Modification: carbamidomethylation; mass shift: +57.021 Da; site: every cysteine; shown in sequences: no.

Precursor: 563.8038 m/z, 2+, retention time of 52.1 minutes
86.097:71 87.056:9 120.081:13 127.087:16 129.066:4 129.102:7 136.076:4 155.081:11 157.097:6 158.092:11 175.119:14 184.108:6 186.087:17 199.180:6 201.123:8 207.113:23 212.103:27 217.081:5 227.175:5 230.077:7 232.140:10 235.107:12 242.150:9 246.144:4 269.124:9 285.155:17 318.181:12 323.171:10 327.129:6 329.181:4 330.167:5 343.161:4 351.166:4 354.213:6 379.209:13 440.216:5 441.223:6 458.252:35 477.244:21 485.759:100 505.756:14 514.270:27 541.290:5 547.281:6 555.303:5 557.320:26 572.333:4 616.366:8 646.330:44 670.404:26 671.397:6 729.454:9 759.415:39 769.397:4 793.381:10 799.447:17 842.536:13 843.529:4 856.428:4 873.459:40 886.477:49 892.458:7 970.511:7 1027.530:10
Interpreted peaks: imm L/I = 86.097, imm N = 87.056, imm F = 120.081, int(GP-CO) = 127.087, a(2) = 129.102, int(GP) = 155.081, b(2) = 157.097, y(1)-NH3 = 158.092, y(1) = 175.119, int(PN-CO) = 184.108, int(PN) = 212.103, y(2) = 232.140, int(GPN) = 269.124, int(GLF) = 318.181, b(4)-NH3 = 351.166, y(3) = 379.209, y(9)-NH3^2+ = 477.244, y(9)^2+ = 485.759, y(10)-NH3^2+ = 505.756, y(10)^2+ = 514.270, y(6) = 646.330, y(7) = 759.415, y(8)-NH3 = 856.428, y(8) = 873.459, y(9) = 970.511, y(10) = 1027.530
Best match: VGPNLN[Ammonia-loss]GLFGR
Probability: 70%

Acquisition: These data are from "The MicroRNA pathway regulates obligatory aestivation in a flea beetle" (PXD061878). organism=Psylliodes chrysocephalus. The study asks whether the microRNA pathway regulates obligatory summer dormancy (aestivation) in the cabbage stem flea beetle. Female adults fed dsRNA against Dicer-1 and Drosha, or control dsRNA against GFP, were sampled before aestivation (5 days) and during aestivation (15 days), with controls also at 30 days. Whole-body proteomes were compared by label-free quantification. Digestion enzyme: trypsin. MS/MS on Q Exactive, fragmentation by HCD.